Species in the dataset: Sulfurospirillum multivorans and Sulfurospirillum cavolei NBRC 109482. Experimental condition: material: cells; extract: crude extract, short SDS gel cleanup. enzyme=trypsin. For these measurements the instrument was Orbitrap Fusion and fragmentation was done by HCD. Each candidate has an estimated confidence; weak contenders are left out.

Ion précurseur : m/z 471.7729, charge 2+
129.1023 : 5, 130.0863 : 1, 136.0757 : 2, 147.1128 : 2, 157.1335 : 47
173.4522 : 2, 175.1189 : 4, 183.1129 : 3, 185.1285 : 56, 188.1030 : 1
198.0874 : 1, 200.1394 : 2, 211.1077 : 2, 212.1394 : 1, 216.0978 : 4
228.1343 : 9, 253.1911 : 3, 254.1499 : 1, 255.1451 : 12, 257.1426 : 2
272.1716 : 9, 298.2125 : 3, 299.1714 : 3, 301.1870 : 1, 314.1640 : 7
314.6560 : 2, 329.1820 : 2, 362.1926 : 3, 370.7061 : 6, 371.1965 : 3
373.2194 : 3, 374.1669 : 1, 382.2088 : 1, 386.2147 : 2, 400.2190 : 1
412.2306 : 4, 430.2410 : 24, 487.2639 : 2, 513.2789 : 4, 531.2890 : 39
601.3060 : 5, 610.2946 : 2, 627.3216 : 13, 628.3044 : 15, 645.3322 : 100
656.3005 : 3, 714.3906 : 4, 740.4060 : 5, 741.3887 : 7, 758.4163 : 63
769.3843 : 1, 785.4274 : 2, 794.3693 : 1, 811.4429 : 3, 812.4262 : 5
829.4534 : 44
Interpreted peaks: y6+ = 645.3322, y7+ = 758.4163, b2+ = 185.1285, a2+ = 157.1335, y8+ = 829.4534, y5+ = 531.2890, y4+ = 430.2410, y6-NH3+ = 628.3044, y6-H2O+ = 627.3216, y2-NH3+ = 255.1451, int(IN) = 228.1343, y2+ = 272.1716, y6-H2O++ = 314.1640, y7-NH3+ = 741.3887, y7-H2O++ = 370.7061, y8-NH3+ = 812.4262, y7-H2O+ = 740.4060, int(NT) = 216.0978, y4-H2O+ = 412.2306, y5-H2O+ = 513.2789, y1+ = 175.1189, y3+ = 373.2194, b3+ = 298.2125, y8-H2O+ = 811.4429, int(AIN) = 299.1714, y7-NH3++ = 371.1965, int(IN-CO) = 200.1394, y6-NH3++ = 314.6560, int(INT) = 329.1820, y5-H2O++ = 257.1426, int(AINT) = 400.2190, int(NT-CO) = 188.1030, int(NT-H2O) = 198.0874, int(NTGT) = 374.1669
Candidate sequences:
  IAINTGTPR | near certain, 99%
Precursor mass error: +1.9 ppm; Backbone bonds with an ion: 8 of 8; From protein: Uncharacterized protein (SMUL_2750, A0AA86ANY5); Protein positions: 5-13; Order not fixed by the main ion series: none